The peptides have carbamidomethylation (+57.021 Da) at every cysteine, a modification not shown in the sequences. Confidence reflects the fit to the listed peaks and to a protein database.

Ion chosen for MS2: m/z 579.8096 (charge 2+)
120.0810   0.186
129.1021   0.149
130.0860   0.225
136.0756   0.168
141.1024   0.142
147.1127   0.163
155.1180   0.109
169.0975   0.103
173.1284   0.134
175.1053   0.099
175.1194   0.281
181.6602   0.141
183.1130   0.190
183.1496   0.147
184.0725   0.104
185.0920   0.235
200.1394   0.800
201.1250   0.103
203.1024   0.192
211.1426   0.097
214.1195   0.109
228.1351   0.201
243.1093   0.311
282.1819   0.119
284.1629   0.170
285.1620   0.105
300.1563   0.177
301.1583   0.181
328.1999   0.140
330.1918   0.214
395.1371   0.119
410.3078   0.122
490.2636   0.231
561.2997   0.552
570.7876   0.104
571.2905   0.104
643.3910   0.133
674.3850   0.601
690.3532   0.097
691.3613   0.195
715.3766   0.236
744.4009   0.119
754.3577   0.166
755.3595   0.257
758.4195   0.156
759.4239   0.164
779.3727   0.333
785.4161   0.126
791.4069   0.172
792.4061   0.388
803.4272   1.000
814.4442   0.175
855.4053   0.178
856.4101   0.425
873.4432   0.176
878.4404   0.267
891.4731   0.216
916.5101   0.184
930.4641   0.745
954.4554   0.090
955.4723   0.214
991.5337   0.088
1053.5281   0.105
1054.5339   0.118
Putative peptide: GANIEIAVTDR - confident, 99%
Elemental formula: C48H83N15O18
Precursor mass error: +0.5 ppm
Share of listed intensity explained: 24%
Bond coverage: 6 of 10
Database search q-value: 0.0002
Protein: Sensor-like histidine kinase SenX3 (senX3, P9WGK5)
Location: 302-312
Observed mass: 1157.605 Da
Peak assignments: y1 = 175.1194, b3 = 243.1093, y4 = 490.2636, y5 = 561.2997, y6 = 674.3850, y7-H2O = 785.4161, y7 = 803.4272, y8 = 916.5101
Further peaks fit a co-eluting peptide: NLGDDLQVGAR, charge 2, m/z 579.30; its peaks: b2 = 228.1351, y6 = 643.3910, y7 = 758.4195, y8 = 873.4432, y9 = 930.4641

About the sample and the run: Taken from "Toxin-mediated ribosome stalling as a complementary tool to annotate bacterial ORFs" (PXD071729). The sample was prepared from Mycobacterium tuberculosis H37Rv. For digestion, trypsin was used. The peptides were measured on Orbitrap Eclipse.